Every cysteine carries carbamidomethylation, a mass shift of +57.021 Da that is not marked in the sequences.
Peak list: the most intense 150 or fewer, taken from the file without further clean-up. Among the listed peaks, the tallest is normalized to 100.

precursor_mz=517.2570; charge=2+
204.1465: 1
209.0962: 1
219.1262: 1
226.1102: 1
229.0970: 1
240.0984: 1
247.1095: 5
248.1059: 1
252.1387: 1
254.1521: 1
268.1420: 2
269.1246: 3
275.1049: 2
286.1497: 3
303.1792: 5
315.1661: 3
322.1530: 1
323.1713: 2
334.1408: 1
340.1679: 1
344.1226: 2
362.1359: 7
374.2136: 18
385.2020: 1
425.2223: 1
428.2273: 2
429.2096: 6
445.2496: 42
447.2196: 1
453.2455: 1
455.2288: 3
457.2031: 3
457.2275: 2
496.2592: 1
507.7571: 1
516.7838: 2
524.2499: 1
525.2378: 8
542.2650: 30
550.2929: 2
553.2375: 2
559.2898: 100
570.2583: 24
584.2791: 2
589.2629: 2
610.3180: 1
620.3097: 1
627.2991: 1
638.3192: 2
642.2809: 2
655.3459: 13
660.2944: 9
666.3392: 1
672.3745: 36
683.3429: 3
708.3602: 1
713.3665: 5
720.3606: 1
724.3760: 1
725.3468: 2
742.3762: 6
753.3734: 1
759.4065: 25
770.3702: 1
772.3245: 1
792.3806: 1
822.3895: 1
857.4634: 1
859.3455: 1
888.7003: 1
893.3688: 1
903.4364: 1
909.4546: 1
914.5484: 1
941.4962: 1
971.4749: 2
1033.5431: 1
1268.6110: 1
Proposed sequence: (-17.03)-QYSLNAAQR, 99%
Modified residues: cyclisation to pyroglutamate on the N-terminus; Molecular formula: C44H68N14O15; Error: +0.6 ppm; Taxon: Escherichia coli
Assignments: 247.11 (a2), 275.10 (b2), 286.15 (y2-NH3), 303.18 (y2), 315.17 (SLN internal), 334.14 (a3), 344.12 (b3-H2O), 362.14 (b3), 374.21 (y3), 428.23 (y4-NH3), 445.25 (y4), 457.20 (b4-H2O), 542.27 (y5-NH3), 559.29 (y5), 589.26 (b5), 642.28 (b6-H2O), 655.35 (y6-NH3), 660.29 (b6), 672.37 (y6), 742.38 (y7-NH3), 759.41 (y7)

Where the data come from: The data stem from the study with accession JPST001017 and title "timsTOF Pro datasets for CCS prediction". The biological source of the sample is Escherichia coli. Sample details: run type: fraction series; extract: tryptic digest, SCX StageTip fractionation; fraction: SCX fraction 2. Digested with trypsin. The data come from timsTOF Pro.